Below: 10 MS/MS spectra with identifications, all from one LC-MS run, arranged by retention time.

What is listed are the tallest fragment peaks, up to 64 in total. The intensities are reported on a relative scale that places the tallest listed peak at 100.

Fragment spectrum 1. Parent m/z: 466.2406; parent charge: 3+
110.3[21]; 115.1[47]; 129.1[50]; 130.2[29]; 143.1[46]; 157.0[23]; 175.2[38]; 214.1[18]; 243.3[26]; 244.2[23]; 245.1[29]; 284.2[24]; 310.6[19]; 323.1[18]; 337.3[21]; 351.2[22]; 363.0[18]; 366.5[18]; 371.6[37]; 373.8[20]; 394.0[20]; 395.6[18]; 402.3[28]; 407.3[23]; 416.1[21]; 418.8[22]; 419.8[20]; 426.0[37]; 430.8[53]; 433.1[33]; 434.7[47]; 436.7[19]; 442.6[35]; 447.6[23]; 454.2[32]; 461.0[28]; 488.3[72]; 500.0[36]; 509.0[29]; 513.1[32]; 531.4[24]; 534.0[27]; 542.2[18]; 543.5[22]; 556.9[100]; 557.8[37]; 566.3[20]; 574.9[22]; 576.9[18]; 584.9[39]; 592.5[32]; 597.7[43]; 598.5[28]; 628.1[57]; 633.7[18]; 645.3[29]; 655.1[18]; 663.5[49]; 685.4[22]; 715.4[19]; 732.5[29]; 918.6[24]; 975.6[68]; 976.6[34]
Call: AAAAHGWSNEVKR 0.99
Ion assignments: {"Imm-H": 110.3, "a2": 115.1, "b2": 143.1, "y1": 175.2, "b3": 214.1, "y6+++": 245.1, "y10+++": 395.6, "y3": 402.3, "y12+++": 442.6, "y8++": 488.3, "y4": 531.4, "y9++": 556.9, "y10++": 592.5, "y11++": 628.1, "y5": 645.3, "y12++": 663.5, "y6": 732.5, "y7": 918.6, "y8": 975.6, "y8 isotope": 976.6}

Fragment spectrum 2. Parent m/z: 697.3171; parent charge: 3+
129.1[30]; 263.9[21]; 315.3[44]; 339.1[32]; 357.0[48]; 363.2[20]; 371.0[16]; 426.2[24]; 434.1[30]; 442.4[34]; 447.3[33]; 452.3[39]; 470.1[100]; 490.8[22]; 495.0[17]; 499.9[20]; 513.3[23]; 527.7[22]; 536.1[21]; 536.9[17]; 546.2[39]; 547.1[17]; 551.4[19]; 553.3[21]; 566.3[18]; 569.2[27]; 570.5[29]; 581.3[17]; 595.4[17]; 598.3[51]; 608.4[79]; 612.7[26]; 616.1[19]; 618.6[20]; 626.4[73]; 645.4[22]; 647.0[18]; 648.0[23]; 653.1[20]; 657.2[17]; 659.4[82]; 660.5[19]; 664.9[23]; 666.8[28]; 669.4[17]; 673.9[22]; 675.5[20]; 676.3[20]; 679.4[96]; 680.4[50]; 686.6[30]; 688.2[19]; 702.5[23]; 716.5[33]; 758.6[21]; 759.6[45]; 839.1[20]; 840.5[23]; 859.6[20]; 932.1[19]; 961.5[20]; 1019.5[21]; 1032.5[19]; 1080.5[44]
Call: KGC[+57.0215]DHGQC[+57.0215]GAC[+57.0215]TVLVNGTR 0.90
Ion assignments: {"y4": 447.3, "b10++": 536.1, "y5 or y10++": 546.2, "b5-NH3": 581.3, "b5": 598.3, "y6": 659.4, "y6 isotope": 660.5, "b12++": 666.8, "b13++": 716.5, "y7": 758.6, "y8": 859.6, "y9": 1019.5}

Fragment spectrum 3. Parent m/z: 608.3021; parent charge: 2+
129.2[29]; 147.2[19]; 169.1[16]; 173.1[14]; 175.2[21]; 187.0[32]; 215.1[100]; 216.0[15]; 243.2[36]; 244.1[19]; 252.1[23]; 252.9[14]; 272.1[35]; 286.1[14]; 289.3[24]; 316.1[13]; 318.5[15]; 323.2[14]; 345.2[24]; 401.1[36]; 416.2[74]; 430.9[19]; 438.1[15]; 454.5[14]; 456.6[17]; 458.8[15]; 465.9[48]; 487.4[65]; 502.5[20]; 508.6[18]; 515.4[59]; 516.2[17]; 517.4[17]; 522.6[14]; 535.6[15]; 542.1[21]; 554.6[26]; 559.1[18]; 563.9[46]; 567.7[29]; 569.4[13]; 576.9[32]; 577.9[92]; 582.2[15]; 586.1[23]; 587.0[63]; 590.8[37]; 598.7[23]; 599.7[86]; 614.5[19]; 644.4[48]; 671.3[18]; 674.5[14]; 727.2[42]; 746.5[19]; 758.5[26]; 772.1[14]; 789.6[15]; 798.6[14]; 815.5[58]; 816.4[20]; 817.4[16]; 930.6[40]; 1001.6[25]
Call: VDADGNEVAGIR 0.99
Ion assignments: {"y1": 175.2, "a2": 187.0, "b2": 215.1, "b3": 286.1, "y3": 345.2, "b4": 401.1, "y4": 416.2, "y9++": 465.9, "y5": 515.4, "y11++": 559.1, "p-H2O++": 599.7, "y6": 644.4, "y7": 758.5, "y8": 815.5, "y8 isotope": 816.4, "y9": 930.6, "y10": 1001.6}

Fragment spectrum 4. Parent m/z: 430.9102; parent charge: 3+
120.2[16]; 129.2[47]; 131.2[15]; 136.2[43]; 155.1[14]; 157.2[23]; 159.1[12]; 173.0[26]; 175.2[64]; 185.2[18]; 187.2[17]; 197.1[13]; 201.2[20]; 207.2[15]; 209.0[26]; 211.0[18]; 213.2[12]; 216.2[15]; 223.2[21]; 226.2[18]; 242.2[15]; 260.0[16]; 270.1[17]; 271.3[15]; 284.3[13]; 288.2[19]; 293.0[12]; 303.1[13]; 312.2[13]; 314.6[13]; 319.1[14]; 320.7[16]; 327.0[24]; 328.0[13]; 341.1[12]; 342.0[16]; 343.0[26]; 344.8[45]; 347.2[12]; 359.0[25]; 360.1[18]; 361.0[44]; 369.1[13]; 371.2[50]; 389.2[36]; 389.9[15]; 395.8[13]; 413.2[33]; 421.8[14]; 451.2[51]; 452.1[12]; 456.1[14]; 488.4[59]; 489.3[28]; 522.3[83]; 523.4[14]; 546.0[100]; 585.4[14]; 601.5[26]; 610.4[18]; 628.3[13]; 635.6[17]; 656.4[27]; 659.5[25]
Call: AEIRDALAYLR 0.99
Ion assignments: {"Imm-Y": 136.2, "a2": 173.0, "y1": 175.2, "b2": 201.2, "y2": 288.2, "y3": 451.2, "y3 isotope": 452.1, "y4": 522.3, "y4 isotope": 523.4, "y9++": 546.0, "b5": 585.4, "y10++": 610.4, "b6": 656.4}

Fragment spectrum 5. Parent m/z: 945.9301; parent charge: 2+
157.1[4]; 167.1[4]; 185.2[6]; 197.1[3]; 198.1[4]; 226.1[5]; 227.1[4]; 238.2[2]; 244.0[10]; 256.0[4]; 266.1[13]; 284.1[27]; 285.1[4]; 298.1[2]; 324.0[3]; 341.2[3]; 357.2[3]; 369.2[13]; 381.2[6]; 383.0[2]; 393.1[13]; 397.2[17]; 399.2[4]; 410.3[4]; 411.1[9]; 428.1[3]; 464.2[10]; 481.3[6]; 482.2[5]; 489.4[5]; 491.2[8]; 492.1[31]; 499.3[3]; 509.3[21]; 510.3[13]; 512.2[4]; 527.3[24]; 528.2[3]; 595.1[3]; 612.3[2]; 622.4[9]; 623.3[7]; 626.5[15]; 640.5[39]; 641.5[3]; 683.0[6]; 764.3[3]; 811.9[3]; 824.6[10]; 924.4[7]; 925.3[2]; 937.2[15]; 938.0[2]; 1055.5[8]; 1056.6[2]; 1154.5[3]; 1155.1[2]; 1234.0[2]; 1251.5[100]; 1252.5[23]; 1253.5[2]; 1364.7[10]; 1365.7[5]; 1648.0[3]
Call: QDPSVIPVMC[+57.0215]C[+57.0215]DTVNR 0.99
Ion assignments: {"y1-H2O": 157.1, "b2-H2O": 226.1, "b2": 244.0, "b3-NH3": 324.0, "b3": 341.2, "b4-H2O": 410.3, "b4-NH3": 411.1, "b4": 428.1, "y4": 489.4, "a5": 499.3, "b5-H2O": 509.3, "b5": 527.3, "a6": 612.3, "b6-H2O": 622.4, "y10++": 626.5, "b6": 640.5, "b6 isotope": 641.5, "y11++": 683.0, "y6": 764.3, "y14++": 824.6, "y7": 924.4, "y7 isotope": 925.3, "p-H2O++": 937.2, "y8": 1055.5, "y8 isotope": 1056.6, "y9": 1154.5, "y10": 1251.5, "y10 isotope": 1252.5, "y11": 1364.7, "y11 isotope": 1365.7, "y14": 1648.0}

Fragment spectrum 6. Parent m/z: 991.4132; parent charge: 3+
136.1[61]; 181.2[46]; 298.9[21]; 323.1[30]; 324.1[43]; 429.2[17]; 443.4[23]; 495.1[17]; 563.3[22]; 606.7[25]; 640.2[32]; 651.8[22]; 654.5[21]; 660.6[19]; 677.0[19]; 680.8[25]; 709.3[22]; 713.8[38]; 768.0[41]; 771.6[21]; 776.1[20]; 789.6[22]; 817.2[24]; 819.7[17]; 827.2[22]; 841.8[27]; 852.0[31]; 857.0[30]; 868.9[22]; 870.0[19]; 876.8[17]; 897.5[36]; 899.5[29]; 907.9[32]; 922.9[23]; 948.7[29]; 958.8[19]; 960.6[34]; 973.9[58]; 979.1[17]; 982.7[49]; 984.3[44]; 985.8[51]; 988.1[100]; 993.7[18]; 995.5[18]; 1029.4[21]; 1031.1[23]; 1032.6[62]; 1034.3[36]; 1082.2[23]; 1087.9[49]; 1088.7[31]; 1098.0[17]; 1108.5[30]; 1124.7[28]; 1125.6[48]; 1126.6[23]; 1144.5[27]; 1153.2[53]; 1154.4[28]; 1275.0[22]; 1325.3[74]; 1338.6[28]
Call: YC[+57.0215]TGDALQFC[+57.0215]GGIDSDSPEMDAC[+57.0215]FKK 0.90
Ion assignments: {"Imm-Y": 136.1, "b2": 324.1, "y9++": 563.3, "y10++": 606.7, "y7": 899.5, "y17++": 958.8, "y18++": 1032.6, "y9": 1125.6, "y9 isotope": 1126.6, "y20++": 1153.2, "y23++": 1275.0, "y24++": 1325.3}

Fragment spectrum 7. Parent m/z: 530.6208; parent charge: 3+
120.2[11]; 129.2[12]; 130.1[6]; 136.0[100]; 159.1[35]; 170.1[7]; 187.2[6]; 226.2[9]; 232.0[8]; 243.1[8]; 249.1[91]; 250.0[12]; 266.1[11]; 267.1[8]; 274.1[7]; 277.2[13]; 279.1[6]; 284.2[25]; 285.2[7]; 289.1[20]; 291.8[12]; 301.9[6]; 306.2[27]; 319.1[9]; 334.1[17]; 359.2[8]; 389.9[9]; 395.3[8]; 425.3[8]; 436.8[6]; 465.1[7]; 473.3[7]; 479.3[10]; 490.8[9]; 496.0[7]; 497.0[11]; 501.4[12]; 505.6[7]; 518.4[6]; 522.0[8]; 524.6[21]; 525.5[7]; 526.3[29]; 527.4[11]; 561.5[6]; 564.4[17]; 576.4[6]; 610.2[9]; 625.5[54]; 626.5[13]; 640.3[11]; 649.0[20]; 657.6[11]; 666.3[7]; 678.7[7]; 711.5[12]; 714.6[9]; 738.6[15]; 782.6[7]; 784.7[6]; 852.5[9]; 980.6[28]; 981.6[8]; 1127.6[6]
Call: YIWFNQIVIEHK 0.99
Ion assignments: {"Imm-F": 120.2, "y1-H2O": 129.2, "Imm-Y": 136.0, "Imm-W": 159.1, "a2": 249.1, "b2": 277.2, "y2": 284.2, "y3-H2O": 395.3, "y8++": 490.8, "y4": 526.3, "y4 isotope": 527.4, "y9++": 564.4, "b4": 610.2, "y5": 625.5, "y5 isotope": 626.5, "y10++": 657.6, "y6": 738.6, "b6": 852.5, "y8": 980.6, "y8 isotope": 981.6, "y9": 1127.6}

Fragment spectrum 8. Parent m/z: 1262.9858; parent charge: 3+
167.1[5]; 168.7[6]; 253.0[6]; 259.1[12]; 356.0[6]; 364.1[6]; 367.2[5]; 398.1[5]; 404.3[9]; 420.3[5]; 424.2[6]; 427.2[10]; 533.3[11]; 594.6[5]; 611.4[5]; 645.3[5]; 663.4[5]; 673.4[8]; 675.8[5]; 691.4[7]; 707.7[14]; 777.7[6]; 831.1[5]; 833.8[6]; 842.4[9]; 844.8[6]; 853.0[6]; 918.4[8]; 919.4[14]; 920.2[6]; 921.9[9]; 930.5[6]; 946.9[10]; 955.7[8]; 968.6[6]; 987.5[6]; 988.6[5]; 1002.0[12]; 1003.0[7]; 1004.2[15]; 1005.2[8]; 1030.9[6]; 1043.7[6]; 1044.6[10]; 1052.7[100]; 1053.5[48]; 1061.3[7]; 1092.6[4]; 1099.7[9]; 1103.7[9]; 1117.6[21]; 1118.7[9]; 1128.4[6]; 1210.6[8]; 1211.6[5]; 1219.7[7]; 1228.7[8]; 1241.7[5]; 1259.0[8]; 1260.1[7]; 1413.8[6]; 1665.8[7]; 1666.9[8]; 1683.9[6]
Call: VQQALAYTSEHLQLTPPPQIGTPAQPTPASEMGTVK 0.90
Ion assignments: {"y4": 404.3, "b4": 427.2, "b6": 611.4, "y14++": 707.7, "b15++": 842.4, "y9": 919.4, "y19-H2O++ or y19-NH3++": 946.9, "y19++": 955.7, "y20++": 1004.2, "y21++": 1052.7, "b20-H2O++ or y11-H2O": 1099.7, "y11": 1117.6, "y11 isotope": 1118.7, "b11-H2O": 1210.6, "y14": 1413.8, "b15-H2O": 1665.8, "b15-NH3 or y17-H2O": 1666.9, "b15": 1683.9}

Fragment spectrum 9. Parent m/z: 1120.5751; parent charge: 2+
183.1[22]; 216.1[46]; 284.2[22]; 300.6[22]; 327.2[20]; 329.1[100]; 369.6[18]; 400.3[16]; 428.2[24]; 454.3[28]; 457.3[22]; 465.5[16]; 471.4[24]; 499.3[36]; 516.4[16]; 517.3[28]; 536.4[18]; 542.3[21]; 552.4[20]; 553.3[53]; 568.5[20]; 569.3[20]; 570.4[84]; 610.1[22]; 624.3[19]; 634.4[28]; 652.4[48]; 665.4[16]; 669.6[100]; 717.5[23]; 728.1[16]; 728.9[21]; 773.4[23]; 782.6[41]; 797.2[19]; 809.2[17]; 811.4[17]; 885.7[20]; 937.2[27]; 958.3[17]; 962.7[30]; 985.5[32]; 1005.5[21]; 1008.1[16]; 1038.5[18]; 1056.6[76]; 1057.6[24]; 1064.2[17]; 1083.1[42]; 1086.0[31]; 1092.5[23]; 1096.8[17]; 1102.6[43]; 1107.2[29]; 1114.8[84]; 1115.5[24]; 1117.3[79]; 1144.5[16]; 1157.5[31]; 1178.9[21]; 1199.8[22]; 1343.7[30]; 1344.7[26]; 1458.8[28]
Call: TNLVAAVIDGETPEIAEEAAAR 0.99
Ion assignments: {"b2": 216.1, "b3": 329.1, "a4": 400.3, "b4": 428.2, "a5": 471.4, "b5": 499.3, "y5": 517.3, "a6": 542.3, "b6-H2O": 552.4, "b6-NH3": 553.3, "b6": 570.4, "b7-NH3": 652.4, "b7": 669.6, "y7": 717.5, "b8": 782.6, "y10-H2O": 1038.5, "y10": 1056.6, "y10 isotope": 1057.6, "y11": 1157.5, "y13": 1343.7, "y13 isotope": 1344.7, "y14": 1458.8}

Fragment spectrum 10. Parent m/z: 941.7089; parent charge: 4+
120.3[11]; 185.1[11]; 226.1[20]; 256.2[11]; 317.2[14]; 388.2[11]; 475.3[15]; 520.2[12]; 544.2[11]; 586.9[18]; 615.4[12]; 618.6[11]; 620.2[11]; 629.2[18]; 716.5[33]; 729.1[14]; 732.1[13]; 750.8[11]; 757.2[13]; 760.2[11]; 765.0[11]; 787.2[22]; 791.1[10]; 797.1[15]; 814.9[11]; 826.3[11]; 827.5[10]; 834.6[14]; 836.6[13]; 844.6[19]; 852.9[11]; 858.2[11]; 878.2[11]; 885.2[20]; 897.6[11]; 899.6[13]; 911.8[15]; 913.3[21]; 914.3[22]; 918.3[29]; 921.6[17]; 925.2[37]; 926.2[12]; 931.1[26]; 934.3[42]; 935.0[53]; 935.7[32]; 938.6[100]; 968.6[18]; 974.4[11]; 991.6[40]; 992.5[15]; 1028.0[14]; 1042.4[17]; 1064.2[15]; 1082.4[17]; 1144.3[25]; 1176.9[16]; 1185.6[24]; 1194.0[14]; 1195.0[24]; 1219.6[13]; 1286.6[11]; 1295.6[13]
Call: FENEPGTNPEELIAAAHASC[+57.0215]FTMALAFQLQSAGLK 0.90
Ion assignments: {"y3": 317.2, "y4": 388.2, "y5": 475.3, "b4": 520.2, "y7": 716.5, "y8": 844.6, "y9": 991.6, "y9 isotope": 992.5, "y31+++": 1082.4, "b22++": 1194.0}

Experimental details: Sample organism: Methylorubrum extorquens PA1. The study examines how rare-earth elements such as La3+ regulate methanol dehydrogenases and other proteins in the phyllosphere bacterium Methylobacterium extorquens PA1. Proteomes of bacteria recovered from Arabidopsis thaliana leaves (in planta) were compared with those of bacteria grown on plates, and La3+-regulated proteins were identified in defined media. Sample conditions: strain: PA1; material: bacterial cells; setting: in planta (Arabidopsis thaliana phyllosphere). Peptides were generated by digestion with trypsin. For these measurements the instrument was Orbitrap Fusion and fragmentation was done by HCD. Low-resolution MS/MS; allow 0.5 m/z on fragment masses.